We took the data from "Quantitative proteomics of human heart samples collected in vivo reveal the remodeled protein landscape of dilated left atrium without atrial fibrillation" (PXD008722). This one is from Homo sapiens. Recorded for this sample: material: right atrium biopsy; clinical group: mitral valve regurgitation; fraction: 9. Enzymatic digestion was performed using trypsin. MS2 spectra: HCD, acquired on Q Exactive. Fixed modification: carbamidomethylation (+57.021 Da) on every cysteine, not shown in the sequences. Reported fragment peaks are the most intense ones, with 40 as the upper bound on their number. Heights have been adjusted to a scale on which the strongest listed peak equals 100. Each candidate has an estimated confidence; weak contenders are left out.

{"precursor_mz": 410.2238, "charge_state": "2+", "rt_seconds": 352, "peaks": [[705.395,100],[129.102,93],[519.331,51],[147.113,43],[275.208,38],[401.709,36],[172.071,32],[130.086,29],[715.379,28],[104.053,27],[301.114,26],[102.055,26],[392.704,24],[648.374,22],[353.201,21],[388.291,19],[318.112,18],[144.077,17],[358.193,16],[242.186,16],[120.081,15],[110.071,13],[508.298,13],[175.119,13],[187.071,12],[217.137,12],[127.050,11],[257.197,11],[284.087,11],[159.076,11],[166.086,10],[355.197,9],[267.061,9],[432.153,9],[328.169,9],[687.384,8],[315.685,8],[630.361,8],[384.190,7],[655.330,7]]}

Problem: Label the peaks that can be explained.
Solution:
  147.113 y1
  275.208 y2
  388.291 y3
  519.331 y4
  648.374 y5
  705.395 y6
  353.201 y6(2+)
  172.071 b2
  301.114 b3
  432.153 b4
  129.102 y1-18
  130.086 y1-17
  257.197 y2-18
  630.361 y5-18
  315.685 y5-18(2+)
  687.384 y6-18
  284.087 b3-17
  144.077 a2
  401.709 p-17(2+)
  159.076 GE-28 internal
  187.071 GE internal
  242.186 IK internal
  318.112 GEM internal
  102.055 immonium E
  104.053 immonium M

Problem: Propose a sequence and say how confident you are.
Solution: NGEMIKK
Assignment confidence: very high, 99%

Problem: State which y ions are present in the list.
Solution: y1, y2, y3, y4, y5 and y6.

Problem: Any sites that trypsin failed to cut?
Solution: 1, on the C-terminal side of K6.

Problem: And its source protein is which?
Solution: Far upstream element-binding protein 1 (FUBP1, Q96AE4), residues 294 to 300; it is shared, with other genes numbering 1.

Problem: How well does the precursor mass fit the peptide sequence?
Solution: The calculated m/z comes out at 410.2233, for an error of +1.2 ppm.